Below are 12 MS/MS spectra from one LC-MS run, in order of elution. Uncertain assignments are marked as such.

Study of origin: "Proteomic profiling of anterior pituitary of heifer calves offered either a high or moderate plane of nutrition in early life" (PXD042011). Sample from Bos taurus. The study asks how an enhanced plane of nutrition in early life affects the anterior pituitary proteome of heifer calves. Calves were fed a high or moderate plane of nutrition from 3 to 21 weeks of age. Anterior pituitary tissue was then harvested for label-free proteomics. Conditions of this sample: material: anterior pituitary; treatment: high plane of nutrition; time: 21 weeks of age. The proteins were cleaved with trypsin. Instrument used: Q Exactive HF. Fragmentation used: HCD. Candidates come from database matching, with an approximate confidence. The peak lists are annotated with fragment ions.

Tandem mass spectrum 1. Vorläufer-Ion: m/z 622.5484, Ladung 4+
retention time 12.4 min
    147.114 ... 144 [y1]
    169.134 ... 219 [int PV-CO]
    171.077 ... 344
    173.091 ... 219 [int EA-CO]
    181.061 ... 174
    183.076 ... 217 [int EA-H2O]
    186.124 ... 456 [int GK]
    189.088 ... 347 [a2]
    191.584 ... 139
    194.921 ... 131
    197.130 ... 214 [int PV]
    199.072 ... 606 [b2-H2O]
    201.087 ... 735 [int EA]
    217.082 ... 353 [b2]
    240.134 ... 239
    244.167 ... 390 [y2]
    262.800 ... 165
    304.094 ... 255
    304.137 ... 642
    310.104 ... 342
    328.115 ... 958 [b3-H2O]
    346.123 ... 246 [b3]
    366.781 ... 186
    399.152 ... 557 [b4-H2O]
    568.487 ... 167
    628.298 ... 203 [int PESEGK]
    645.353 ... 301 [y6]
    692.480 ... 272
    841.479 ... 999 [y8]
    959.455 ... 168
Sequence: ESEAESEEKPESEGKPVSEGKPK [0.90]
Formula: C103H167N27O44
Precursor error: -0.6 ppm
Protein: Transcription elongation factor A protein-like 4 (TCEAL4, A0AAA9TRF8)
Protein positions: 187-209

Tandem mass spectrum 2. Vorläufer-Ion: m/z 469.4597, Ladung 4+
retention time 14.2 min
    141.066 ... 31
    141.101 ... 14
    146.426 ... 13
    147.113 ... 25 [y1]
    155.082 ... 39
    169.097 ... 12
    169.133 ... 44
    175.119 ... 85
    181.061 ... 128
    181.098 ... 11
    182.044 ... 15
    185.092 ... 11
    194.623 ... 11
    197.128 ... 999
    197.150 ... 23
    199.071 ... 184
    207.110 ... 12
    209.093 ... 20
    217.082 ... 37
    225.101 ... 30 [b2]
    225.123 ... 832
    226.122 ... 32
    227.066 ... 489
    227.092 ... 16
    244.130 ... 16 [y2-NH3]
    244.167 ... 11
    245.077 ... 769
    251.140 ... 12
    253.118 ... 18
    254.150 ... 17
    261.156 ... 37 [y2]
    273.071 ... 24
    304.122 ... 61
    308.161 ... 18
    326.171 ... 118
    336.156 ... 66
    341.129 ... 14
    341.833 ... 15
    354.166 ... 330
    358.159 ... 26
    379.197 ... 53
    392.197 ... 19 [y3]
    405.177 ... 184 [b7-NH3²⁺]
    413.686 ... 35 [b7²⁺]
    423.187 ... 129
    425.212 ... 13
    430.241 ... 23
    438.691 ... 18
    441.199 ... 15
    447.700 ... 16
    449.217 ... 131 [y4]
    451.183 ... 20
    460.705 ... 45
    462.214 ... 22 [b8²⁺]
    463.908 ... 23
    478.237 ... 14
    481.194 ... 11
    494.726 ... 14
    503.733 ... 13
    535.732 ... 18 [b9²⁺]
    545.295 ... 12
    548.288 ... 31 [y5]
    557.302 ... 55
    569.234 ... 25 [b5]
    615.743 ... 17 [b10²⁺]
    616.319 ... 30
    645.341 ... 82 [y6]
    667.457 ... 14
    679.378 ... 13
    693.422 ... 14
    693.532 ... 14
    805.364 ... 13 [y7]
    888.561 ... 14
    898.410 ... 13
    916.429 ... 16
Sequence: HSQTDKEPM[Oxidation]C[Carbamidomethyl]PVGMNK [0.90]
Formula: C75H123N23O27S3
Precursor error: -1.3 ppm
Protein: Collagen type IV alpha 2 chain (COL4A2, F1N7Q7)
Protein positions: 1493-1508

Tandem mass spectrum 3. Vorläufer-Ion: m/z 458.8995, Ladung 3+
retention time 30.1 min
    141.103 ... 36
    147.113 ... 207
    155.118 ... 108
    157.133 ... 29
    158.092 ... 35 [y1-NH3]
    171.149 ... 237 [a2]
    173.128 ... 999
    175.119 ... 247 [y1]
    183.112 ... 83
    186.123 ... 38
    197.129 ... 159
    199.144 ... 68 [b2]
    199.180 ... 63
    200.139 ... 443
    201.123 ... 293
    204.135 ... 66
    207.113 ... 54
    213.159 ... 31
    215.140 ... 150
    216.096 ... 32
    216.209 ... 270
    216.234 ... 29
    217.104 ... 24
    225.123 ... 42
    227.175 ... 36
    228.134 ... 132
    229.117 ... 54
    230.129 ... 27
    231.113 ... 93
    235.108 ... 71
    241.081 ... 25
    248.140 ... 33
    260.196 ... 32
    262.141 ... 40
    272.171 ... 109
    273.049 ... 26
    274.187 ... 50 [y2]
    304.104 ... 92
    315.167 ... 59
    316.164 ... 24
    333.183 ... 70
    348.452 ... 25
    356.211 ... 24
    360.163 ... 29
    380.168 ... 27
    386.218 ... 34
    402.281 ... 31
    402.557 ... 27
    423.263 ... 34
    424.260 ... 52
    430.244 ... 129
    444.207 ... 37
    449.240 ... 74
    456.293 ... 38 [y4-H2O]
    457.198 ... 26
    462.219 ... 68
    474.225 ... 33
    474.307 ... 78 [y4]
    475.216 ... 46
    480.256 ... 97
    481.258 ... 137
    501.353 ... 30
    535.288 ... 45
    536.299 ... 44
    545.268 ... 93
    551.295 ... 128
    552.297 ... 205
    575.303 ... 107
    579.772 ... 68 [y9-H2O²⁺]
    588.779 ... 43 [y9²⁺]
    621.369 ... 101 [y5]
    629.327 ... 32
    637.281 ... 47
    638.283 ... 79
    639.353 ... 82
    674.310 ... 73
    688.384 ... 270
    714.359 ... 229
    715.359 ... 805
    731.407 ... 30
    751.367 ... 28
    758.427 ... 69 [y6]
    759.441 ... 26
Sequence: VVEEC[Carbamidomethyl]HFTVVR [0.90]
Formula: C60H95N17O18S
Precursor error: +0.4 ppm

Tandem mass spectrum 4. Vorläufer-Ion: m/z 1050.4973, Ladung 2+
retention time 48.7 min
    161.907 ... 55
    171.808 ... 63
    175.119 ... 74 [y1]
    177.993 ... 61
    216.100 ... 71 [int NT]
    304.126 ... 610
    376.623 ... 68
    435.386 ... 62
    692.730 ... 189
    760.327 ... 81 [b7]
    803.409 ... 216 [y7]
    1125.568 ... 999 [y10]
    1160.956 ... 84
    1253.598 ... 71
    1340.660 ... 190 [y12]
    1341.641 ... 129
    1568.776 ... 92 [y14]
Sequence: ANTNMEVSQPPQPALEMSR [0.90]
Formula: C86H142N26O31S2
Precursor error: +1.2 ppm
Protein: Lipopolysaccharide-responsive and beige-like anchor protein (LRBA, A0A3Q1MGD3)
Protein positions: 1260-1278

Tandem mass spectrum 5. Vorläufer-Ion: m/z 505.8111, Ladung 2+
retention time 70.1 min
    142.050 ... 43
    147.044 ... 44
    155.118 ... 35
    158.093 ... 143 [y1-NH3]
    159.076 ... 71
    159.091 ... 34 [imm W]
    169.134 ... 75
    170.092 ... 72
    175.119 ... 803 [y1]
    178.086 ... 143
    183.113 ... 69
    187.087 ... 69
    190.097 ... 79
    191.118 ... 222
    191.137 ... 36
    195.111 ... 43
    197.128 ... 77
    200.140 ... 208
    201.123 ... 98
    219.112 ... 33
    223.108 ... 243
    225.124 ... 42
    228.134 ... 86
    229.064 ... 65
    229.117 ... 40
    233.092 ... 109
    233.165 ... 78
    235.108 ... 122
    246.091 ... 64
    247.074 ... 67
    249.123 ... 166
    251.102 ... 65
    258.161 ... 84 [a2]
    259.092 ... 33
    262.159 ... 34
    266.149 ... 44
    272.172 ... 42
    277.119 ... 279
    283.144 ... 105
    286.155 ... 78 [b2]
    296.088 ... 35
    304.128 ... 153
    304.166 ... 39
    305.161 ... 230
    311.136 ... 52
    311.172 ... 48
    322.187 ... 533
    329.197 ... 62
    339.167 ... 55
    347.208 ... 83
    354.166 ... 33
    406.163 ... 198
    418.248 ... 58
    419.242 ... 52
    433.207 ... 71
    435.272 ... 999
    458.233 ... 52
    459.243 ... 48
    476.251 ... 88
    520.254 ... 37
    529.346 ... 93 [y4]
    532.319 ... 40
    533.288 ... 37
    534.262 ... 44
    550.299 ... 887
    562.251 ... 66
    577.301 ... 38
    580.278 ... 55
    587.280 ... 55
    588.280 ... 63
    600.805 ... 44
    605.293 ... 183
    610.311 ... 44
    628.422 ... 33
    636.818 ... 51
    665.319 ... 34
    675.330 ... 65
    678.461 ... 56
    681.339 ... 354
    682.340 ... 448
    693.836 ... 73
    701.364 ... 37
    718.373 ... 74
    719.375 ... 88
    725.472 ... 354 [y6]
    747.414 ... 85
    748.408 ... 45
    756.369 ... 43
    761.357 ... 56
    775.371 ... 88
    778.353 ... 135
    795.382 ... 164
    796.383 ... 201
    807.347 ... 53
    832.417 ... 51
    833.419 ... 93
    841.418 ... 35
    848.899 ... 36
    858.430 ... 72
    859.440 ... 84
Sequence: VWPVIQIR [0.90]
Formula: C49H79N13O10
Precursor error: +0.4 ppm
Protein: Cullin 7 (CUL7, E1BK00)
Protein positions: 932-939
Probably mixed in: AKFEELNMDLFR (3+, m/z 504.92): b2 = 200.14, y2 = 322.19, b3 = 347.21, y3 = 435.27, b4 = 476.25, y4 = 550.30, b5 = 605.29, y5 = 681.34, b6 = 718.37, y6 = 795.38, b7 = 832.42

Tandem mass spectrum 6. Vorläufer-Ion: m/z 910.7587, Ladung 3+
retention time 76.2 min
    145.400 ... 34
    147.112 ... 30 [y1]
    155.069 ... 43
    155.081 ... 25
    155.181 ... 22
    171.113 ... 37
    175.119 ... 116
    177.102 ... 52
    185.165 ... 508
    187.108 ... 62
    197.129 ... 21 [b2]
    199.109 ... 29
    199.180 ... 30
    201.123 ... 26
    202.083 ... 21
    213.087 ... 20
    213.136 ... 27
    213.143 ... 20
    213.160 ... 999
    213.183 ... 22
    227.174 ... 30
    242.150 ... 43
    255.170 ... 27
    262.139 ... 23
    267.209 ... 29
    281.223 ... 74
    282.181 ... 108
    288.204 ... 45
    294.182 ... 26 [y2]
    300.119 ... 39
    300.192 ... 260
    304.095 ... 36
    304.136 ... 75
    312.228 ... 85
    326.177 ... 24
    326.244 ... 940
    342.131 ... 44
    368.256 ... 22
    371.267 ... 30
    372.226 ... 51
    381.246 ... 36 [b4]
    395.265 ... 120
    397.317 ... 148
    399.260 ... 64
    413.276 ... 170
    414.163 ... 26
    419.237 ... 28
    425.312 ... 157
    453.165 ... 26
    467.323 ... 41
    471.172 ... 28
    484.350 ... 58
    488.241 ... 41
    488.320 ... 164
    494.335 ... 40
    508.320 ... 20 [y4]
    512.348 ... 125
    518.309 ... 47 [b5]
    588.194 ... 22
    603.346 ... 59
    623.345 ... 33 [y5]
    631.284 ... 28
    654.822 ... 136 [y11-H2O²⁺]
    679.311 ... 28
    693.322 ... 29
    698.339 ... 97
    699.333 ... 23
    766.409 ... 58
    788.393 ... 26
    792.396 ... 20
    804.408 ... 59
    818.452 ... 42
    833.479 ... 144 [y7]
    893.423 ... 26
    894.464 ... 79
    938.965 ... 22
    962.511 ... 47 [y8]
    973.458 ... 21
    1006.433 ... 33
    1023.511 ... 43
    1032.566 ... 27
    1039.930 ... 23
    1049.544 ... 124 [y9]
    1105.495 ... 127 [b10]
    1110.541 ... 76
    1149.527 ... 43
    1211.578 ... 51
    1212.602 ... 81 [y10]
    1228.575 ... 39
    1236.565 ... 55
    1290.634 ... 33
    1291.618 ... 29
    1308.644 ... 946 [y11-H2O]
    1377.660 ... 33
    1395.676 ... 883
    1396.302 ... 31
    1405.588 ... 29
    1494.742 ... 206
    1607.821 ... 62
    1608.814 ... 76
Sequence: VPLAHPEDMDPSDNYSEPIDTIFK [0.99]
Formula: C121H180N28O42S
Precursor error: +0.4 ppm
Protein: Rho GTPase-activating protein 5 (ARHGAP5, E1BM23)
Protein positions: 1077-1100

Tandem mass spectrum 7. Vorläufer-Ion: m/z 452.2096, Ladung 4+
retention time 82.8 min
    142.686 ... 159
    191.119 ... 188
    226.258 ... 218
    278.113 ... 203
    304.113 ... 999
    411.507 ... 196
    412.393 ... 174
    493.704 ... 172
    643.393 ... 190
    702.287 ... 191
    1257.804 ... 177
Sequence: SPFFGYSIAGNM[Oxidation]DLDR [0.60]

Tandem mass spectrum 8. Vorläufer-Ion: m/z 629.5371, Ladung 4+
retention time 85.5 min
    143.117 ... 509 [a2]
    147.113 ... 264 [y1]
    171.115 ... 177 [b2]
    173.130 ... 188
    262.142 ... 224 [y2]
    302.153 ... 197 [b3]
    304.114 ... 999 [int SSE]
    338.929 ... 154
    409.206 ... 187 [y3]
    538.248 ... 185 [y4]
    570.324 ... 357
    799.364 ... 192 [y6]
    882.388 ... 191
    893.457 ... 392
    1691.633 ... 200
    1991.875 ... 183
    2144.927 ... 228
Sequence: AVMVSHYIHDLSSEM[Oxidation]FNEFDK [0.85]; or AVM[Oxidation]VSHYIHDLSSEMFNEFDK [0.05]
Formula: C111H163N27O36S2
Precursor error: -0.1 ppm

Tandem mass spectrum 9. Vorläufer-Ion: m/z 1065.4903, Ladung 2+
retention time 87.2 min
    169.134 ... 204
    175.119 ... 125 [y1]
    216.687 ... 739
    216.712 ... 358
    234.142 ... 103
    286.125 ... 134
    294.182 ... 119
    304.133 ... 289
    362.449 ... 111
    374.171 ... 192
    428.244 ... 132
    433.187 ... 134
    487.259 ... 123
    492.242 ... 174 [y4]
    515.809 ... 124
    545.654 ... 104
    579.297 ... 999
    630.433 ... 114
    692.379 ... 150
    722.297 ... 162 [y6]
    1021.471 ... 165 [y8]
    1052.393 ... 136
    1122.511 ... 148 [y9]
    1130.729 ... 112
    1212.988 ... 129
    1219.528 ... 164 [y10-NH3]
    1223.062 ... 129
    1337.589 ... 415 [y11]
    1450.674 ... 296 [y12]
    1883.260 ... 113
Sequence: GFTTC[Carbamidomethyl]ILTNTWLDDSTER [0.90]
Formula: C91H140N24O33S
Precursor error: -3.5 ppm
Protein: Epoxide hydrolase 2 (EPHX2, F6QS88)
Protein positions: 142-159

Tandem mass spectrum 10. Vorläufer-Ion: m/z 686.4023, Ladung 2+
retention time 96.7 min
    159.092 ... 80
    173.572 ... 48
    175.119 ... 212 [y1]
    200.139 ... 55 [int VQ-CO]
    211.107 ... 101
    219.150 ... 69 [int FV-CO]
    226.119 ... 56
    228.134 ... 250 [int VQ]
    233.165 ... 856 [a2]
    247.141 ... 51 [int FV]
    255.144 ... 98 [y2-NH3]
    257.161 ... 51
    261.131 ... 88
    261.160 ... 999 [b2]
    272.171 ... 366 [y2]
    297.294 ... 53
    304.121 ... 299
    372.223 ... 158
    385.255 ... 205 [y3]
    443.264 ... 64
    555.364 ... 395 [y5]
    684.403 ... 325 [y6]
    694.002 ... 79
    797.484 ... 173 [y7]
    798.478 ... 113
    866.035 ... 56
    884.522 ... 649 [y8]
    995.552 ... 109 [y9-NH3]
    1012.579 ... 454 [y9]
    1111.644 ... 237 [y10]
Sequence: LFVQSLEGLLPR [0.99]
Formula: C64H106N16O17
Precursor error: -1.6 ppm
Protein: ARFGEF family member 3 (ARFGEF3, E1BPS4)
Protein positions: 675-686

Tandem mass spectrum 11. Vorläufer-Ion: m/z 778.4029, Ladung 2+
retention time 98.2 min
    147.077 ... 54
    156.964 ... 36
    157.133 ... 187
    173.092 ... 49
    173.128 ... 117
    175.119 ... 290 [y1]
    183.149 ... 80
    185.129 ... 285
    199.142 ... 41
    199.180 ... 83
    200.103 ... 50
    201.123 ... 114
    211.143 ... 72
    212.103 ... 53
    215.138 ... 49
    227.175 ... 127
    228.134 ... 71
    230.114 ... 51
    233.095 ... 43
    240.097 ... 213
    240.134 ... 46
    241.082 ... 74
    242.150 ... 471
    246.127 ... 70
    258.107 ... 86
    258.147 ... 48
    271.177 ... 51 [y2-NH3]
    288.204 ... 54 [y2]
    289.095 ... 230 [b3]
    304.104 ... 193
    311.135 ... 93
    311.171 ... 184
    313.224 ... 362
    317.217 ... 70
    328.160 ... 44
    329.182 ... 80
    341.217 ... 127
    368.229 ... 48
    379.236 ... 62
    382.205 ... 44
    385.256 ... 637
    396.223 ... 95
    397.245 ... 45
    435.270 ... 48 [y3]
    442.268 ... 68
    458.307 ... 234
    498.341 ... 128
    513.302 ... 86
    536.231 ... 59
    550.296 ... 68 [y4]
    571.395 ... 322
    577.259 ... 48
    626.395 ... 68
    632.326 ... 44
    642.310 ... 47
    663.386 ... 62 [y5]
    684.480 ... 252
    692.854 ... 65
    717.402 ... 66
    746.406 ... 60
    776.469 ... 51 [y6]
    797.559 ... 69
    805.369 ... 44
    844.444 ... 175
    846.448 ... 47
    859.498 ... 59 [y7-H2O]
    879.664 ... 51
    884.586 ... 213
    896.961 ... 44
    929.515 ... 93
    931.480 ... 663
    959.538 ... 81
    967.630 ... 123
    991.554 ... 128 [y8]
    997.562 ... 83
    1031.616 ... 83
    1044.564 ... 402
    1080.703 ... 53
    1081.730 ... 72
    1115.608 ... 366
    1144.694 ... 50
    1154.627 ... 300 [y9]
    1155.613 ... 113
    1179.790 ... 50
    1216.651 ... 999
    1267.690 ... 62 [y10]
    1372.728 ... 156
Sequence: GAC[Carbamidomethyl]IYNTLIDFIR [0.90]
Formula: C70H110N18O20S
Precursor error: +3.1 ppm
Protein: Threonine--tRNA ligase 2, cytoplasmic (TARS3, A6QNM8)
Protein positions: 426-438
Probably mixed in: LAGVTALSC[Carbamidomethyl]WLPLR (2+, m/z 778.93): b2 = 185.13, b3 = 242.15, b4 = 341.22, y3 = 385.26, b5 = 442.27, y4 = 498.34, b6 = 513.30, y6 = 844.44, y7 = 931.48, y8 = 1044.56, y9 = 1115.61, y10 = 1216.65

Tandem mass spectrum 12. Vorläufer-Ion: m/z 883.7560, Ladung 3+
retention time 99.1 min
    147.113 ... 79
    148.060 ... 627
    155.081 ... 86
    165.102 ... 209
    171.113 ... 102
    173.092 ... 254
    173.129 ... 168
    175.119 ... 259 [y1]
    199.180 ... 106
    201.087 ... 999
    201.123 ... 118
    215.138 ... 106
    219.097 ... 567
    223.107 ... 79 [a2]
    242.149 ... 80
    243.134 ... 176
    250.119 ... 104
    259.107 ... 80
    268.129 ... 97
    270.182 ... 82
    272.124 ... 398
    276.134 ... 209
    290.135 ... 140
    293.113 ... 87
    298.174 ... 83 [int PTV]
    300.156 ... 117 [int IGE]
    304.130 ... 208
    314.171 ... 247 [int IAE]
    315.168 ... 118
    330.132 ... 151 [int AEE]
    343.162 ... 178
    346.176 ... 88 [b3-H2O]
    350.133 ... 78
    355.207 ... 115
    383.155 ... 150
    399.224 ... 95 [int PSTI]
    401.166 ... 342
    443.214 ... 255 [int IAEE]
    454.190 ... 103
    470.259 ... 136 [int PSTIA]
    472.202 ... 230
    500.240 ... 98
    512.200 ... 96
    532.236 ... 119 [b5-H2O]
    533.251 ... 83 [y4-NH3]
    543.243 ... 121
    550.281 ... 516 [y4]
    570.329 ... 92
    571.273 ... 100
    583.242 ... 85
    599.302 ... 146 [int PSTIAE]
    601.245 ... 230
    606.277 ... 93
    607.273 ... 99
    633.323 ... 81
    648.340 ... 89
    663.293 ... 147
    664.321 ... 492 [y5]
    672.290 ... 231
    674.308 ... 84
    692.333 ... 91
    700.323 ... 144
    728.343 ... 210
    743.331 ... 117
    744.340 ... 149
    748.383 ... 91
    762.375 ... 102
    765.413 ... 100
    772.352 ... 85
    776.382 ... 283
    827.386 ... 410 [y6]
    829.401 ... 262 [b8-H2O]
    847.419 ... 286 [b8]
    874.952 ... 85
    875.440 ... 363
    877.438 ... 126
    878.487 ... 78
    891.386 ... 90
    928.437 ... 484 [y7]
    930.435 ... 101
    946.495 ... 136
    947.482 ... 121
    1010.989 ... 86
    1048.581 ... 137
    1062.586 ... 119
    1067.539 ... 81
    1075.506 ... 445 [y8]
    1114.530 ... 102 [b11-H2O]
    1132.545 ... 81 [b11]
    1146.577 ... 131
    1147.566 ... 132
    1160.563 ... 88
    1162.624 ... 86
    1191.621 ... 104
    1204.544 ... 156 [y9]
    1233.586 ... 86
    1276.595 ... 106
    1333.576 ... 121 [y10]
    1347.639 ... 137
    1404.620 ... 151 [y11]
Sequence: YSIGEPTVPSTIAEEFTYNPFMR [0.99]
Formula: C121H177N27O38S
Precursor error: -0.3 ppm
Protein: Hydroxyacylglutathione hydrolase, mitochondrial (HAGH, Q3B7M2)
Protein positions: 252-274